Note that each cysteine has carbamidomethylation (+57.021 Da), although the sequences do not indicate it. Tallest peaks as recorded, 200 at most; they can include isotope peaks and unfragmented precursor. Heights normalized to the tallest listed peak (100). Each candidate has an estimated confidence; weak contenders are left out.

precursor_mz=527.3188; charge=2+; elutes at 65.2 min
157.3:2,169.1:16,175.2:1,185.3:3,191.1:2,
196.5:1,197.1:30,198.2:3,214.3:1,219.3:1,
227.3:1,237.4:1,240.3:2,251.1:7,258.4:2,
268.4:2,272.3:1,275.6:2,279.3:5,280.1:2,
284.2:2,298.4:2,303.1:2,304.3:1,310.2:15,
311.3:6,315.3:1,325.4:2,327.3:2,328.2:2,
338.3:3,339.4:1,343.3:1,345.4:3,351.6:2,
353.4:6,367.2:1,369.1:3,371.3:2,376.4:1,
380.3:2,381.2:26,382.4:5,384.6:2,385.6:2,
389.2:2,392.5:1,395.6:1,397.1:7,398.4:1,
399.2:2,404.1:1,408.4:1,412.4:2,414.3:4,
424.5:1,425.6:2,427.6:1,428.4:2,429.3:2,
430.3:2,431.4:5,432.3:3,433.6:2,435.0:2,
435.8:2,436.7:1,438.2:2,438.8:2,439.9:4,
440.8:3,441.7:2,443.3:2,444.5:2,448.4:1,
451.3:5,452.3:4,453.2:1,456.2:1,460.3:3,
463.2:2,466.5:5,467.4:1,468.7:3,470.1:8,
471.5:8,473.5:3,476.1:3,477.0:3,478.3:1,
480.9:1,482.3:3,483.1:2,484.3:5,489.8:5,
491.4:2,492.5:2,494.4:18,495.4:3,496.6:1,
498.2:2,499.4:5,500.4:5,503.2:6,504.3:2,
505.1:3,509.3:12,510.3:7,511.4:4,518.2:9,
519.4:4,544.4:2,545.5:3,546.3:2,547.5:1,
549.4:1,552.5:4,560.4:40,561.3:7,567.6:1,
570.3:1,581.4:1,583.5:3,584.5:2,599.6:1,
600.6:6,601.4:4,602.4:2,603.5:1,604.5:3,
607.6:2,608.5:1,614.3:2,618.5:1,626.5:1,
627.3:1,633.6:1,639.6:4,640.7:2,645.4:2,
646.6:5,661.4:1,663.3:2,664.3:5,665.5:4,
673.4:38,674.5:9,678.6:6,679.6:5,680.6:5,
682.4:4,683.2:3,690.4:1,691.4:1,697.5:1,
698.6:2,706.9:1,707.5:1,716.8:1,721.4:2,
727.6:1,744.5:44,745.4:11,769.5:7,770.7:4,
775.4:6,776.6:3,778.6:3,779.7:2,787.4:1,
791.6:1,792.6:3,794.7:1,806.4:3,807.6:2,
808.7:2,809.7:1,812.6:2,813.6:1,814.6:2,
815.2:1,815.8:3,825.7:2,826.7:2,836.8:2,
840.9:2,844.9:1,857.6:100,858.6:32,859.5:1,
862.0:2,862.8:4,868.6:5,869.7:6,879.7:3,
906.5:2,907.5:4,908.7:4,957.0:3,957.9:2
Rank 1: PVLAIGNIEK
P(correct): 99%
Molecular formula: C48H84N12O14
Mass error: +0.0 ppm
Intensity explained: 48%
Cleavages seen: 7 of 9
Source protein: WD domain G-beta repeat/PBS lyase HEAT-like repeat protein (MXAN_0142, Q1DFZ8)
Observed mass: 1052.623 Da
Termini: one end was not made by the enzyme
Fragment matches: {"389.2": "y3", "560.4": "y5", "673.4": "y6", "744.5": "y7", "857.6": "y8", "197.1": "b2", "310.2": "b3", "381.2": "b4", "494.4": "b5", "778.6": "b8", "907.5": "b9", "470.1": "y9-H2O^2", "169.1": "a2", "518.2": "prec-H2O^2", "382.4": "b4+i", "495.4": "b5+i", "561.3": "y5+i", "674.5": "y6+i", "745.4": "y7+i", "779.7": "b8+i", "858.6": "y8+i"}

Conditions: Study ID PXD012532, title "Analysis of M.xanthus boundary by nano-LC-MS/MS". The sample derives from Myxococcus xanthus DK 1622. Proteomics of Myxococcus xanthus colony boundaries formed between wild-type DK1622 and the incompatible immunity mutant ΔMXAN_0049 on agar plates. Cells from the boundary zone are compared with cells from non-boundary interaction zones (DK1622 against DK1622 and ΔMXAN_0049 against ΔMXAN_0049), with three biological replicates each. The sample: strain: DK1622; material: colony cells from interaction zone; medium: CTT agar (1.5%); pairing: wild type with wild type (non-boundary); genotype: wild type. Digestion protease: trypsin. Mass spectrometer: LTQ Orbitrap Velos. Fragmentation method: CID. Expect fragment mass errors of up to 0.5 m/z.